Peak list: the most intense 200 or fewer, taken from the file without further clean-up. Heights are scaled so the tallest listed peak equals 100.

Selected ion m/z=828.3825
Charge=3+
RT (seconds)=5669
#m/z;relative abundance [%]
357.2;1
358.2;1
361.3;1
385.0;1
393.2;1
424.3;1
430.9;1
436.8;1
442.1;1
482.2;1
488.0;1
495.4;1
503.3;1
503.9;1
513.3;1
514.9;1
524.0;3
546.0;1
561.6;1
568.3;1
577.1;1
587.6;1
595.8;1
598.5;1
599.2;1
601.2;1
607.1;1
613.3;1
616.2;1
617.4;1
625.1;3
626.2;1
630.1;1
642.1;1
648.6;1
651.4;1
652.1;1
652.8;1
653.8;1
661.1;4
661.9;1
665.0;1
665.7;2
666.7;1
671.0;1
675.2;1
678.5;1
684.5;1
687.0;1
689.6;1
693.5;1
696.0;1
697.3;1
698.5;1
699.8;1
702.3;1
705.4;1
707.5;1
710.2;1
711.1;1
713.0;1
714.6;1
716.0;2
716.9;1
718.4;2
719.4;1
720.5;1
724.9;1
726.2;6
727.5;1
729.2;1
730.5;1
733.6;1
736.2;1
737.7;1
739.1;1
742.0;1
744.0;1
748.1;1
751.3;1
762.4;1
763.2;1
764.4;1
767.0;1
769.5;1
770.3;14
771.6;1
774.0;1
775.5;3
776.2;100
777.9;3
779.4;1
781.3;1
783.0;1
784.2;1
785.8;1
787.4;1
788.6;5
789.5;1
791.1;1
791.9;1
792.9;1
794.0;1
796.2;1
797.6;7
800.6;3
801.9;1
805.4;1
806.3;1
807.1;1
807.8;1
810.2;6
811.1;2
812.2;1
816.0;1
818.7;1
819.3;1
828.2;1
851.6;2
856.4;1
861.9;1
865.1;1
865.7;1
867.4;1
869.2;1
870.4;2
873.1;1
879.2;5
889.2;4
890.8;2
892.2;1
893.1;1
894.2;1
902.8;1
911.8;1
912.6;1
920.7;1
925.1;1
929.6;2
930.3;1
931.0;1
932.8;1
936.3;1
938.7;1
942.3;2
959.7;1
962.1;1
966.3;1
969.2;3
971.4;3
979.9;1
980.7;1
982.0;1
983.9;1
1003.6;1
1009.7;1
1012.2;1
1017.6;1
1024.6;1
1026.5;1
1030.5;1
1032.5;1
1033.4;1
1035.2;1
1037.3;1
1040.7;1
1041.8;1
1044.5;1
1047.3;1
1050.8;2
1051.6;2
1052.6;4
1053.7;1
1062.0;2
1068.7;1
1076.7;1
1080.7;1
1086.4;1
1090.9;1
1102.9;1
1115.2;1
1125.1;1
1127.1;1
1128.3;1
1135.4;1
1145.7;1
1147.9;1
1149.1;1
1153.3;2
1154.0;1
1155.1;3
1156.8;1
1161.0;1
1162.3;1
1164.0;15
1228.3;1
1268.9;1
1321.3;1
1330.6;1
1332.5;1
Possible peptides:
1) GVPEYDVMRDPATYYTTYWR [0.99]
Modified residues: none | Molecular formula: C114H159N27O34S | Calculated monoisotopic mass: 2482.1263 Da | Intensity explained: 51% | Bond coverage: 6 of 19 | Precursor neutral mass: 2482.126 Da
Peak annotations:
625.1: y4
726.2: y5 +T
889.2: y6 +Y
969.2: y15++
1164.0: y18++ +PEY
776.2: y18+++
661.1: b6
797.6: b14++
879.2: b15++ +Y
929.6: b16++ +T
770.3: y18-H2O+++
971.4: b17-H2O++
626.2: y4 iso1
661.9: b6 iso1

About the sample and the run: The protease here was trypsin. The instrument was Orbitrap Fusion Lumos, and the fragmentation method was CID. Fragment m/z values are accurate only to about 0.5.